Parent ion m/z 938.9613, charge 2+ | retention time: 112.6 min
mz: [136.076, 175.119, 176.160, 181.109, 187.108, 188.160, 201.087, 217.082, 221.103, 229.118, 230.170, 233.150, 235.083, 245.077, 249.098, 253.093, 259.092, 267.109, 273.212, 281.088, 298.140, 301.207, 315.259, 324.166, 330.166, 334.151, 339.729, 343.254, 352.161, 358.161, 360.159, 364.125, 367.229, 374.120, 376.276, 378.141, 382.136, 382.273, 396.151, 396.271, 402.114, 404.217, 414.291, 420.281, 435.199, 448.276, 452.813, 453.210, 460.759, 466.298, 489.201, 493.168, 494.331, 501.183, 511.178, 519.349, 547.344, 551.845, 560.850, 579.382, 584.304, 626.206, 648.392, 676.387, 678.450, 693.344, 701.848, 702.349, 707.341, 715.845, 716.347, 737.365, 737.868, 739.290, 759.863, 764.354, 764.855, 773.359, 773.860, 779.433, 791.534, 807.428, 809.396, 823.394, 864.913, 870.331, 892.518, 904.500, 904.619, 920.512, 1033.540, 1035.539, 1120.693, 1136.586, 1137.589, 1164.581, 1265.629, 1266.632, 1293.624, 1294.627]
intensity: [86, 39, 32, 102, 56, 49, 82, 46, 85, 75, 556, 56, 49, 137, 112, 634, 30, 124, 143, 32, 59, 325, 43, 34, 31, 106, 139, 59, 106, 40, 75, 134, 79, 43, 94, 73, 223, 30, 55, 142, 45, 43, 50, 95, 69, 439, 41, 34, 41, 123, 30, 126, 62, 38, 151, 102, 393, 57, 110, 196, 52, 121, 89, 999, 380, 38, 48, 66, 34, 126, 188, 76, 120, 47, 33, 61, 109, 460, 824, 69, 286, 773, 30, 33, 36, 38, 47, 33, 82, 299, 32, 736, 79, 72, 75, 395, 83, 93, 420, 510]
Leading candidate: [TMT6plex]-AFVEMLDEEHDVTL
Match probability: 0.99
Mods: a TMT 6/10/11-plex tag on the N-terminus
Calculated mass: 1875.9127 Da
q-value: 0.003
Source protein: Endophilin B, isoform A (EndoB, Q8SYD9)
Organism: Drosophila melanogaster
Order not fixed by the main ion series: T13-L14
What each peak is: 233.150 is y2+ +TL, 584.304 is y5+ +HDV, 301.207 is b1+ +[TMT6plex]-A, 448.276 is b2+ +F, 547.344 is b3+ +V, 676.387 is b4+ +E, 807.428 is b5+ +M, 920.512 is b6+ +L, 1035.539 is b7+ +D, 1164.581 is b8+ +E, 1293.624 is b9+ +E, 715.845 is b10++ +H, 773.359 is b11++ +D, 764.354 is b11-H2O++, 273.212 is a1+, 420.281 is a2+, 519.349 is a3+, 648.392 is a4+, 779.433 is a5+, 892.518 is a6+, 1136.586 is a8+, 1265.629 is a9+, 352.161 is int. HDV, 358.161 is int. LDE, 360.159 is int. VEM, 364.125 is int. EHD-H2O, 374.120 is int. DEE, 378.141 is int. EEH-H2O, 382.136 is int. EHD, 396.151 is int. EEH, 453.210 is int. HDVT, 489.201 is int. EMLD, 511.178 is int. DEEH, 230.170 is cleaved tag, 716.347 is b10++ 13C, 764.855 is b11-H2O++ 13C, 773.860 is b11++ 13C, 1137.589 is a8+ 13C, 1266.632 is a9+ 13C, 1294.627 is b9+ 13C

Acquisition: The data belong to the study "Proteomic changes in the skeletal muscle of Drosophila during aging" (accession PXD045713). The sample is from Drosophila melanogaster. Thoraces (50 per sample) homogenised in 8 M urea, LysC/trypsin digestion, TMT 10-plex labelling, pooled, basic pH reverse-phase fractionation, acidic pH C18 nanoLC-MS/MS on Orbitrap Fusion, data-dependent HCD. Sample details: run type: fraction series; strain: w1118; material: thorax (skeletal muscle), male; mixed conditions: age 1 week and 8 weeks; fraction: 11. Digestion was done with trypsin. Spectra were acquired by HCD fragmentation; the instrument was Orbitrap Fusion.